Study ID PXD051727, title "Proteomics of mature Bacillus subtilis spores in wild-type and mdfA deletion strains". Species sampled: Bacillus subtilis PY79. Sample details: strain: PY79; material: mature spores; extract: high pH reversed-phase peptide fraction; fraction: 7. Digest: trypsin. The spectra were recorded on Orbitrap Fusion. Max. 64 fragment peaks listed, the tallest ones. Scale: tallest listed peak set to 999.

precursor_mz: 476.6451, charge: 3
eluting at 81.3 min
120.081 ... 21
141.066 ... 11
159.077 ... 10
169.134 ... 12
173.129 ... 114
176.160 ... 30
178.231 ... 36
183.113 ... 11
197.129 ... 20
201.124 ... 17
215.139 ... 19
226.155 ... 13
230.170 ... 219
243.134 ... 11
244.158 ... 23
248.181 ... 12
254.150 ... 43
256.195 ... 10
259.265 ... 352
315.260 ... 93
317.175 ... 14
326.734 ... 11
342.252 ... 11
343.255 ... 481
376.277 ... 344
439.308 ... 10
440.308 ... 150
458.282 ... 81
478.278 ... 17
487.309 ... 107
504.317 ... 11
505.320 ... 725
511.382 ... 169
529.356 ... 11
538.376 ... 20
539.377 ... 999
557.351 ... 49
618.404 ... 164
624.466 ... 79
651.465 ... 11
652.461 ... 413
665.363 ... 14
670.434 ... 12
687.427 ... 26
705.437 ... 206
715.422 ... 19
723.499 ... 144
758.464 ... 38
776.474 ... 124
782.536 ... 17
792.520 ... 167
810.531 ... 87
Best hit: [+229.1629]-LPVIASLEK[+229.1629] (very high)
PTMs: a TMT 6/10/11-plex tag on the N-terminus and a TMT 6/10/11-plex tag on K9 | Elemental formula: C61[13C]8H120N12[15N]2O17 | Theoretical neutral mass: 1426.9165 Da | Precursor mass error: -2.1 ppm | Protein: ATP-dependent Clp protease ATP-binding subunit ClpX (clpX, P50866) | Protein's organism: Bacillus subtilis | Neutral mass: 1426.913 Da | Residues whose order the peaks leave open: none
Marked peaks: internal AS-H2O 141.066, internal AS 159.077, internal PV-CO 169.134, internal SL-CO 173.129, internal SL-H2O 183.113, internal PV 197.129, internal SL 201.124, internal LE-CO 215.139, whole tag 230.170, internal LE 243.134, y2-H2O 2+ 244.158, a1 315.260, b1 343.255, y1 376.277, b2 440.308, y2-H2O 487.309, y2 505.320, a3 511.382, b3 539.377, y3 618.404, a4 624.466, b4 652.461, y4-H2O 687.427, y4 705.437, b5 723.499, y5-H2O 758.464, y5 776.474, a6 782.536, b6-H2O 792.520, b6 810.531